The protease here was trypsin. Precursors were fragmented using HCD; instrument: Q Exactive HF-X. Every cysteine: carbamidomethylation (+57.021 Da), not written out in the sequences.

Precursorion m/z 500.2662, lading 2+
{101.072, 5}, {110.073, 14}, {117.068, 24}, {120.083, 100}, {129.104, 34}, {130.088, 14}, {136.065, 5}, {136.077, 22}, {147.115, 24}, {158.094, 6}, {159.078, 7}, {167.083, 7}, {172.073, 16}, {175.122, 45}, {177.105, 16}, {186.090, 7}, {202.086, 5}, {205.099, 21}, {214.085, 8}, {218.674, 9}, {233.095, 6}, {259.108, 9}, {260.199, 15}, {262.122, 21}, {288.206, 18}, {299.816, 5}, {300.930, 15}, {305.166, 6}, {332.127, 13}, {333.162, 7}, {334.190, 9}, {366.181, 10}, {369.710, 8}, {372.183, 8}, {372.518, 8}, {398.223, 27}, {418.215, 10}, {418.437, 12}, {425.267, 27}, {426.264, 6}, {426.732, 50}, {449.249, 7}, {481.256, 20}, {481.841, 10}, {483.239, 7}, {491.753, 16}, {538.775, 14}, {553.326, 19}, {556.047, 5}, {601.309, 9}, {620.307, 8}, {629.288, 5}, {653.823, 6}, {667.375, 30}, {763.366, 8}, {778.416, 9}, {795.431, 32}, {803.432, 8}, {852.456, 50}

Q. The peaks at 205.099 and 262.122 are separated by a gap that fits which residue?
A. The spacing comes out at 57.023. That corresponds to glycine (G), residue mass 57.021.

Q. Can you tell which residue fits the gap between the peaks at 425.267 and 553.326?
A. The gap is 128.059, which matches glutamine (Q), residue mass 128.059.

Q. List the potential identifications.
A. FGGANQHIR (99%)

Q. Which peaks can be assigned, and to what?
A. 175.122 [y1], 288.206 [y2], 425.267 [y3], 553.326 [y4], 667.375 [y5], 334.190 [y5^2], 369.710 [y6^2], 795.431 [y7], 398.223 [y7^2], 852.456 [y8], 426.732 [y8^2], 205.099 [b2], 262.122 [b3], 333.162 [b4], 158.094 [y1-17], 778.416 [y7-17], 418.215 [y8-17^2], 177.105 [a2], 305.166 [a4], 491.753 [prec-17^2], 186.090 [int(AN)], 101.072 [imm(Q)], 110.073 [imm(H)], 120.083 [imm(F)]

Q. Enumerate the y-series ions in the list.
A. y1, y2, y3, y4, y5, y6, y7 and y8.

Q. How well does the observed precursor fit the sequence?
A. Calculation gives m/z 500.2596, hence an error of +13.2 ppm.

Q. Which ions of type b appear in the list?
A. b2, b3 and b4.